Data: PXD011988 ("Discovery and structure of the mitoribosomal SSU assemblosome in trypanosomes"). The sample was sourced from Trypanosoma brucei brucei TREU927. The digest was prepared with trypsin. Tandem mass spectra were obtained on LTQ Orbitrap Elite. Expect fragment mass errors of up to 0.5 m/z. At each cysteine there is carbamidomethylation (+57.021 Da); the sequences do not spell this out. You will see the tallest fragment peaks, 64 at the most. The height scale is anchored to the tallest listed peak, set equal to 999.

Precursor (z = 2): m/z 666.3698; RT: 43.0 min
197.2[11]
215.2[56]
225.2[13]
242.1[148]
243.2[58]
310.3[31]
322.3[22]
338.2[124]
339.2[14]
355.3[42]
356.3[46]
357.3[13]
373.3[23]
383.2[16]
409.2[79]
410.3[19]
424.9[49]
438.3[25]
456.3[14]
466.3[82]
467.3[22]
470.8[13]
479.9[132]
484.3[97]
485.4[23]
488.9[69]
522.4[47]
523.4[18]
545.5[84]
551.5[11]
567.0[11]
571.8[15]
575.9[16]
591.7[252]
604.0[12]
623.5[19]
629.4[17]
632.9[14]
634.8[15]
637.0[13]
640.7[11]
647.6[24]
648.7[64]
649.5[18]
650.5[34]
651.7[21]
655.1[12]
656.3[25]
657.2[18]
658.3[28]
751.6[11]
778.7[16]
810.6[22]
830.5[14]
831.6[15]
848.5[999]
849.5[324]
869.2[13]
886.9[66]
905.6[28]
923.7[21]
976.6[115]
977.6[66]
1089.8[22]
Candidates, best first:
- ELLQPTQISFR - near certain
Modifications: none
Theoretical neutral mass: 1330.7245 Da
Share of listed intensity explained: 70%
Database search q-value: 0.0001
Neutral mass: 1330.725 Da
Interpreted peaks: y2 322.3 | y3 409.2 | y4 522.4 | y5 650.5 | y7 848.5 | y7^2 424.9 | y8 976.6 | y8^2 488.9 | y9 1089.8 | y9^2 545.5 | b2 243.2 | b3 356.3 | b4 484.3 | b7 810.6 | b8 923.7 | y8-H2O^2 479.9 | b3-H2O 338.2 | b4-H2O 466.3 | b8-H2O 905.6 | a2 215.2 | b3 isotope 357.3 | y3 isotope 410.3 | b4 isotope 485.4 | y4 isotope 523.4 | y7 isotope 849.5 | y8 isotope 977.6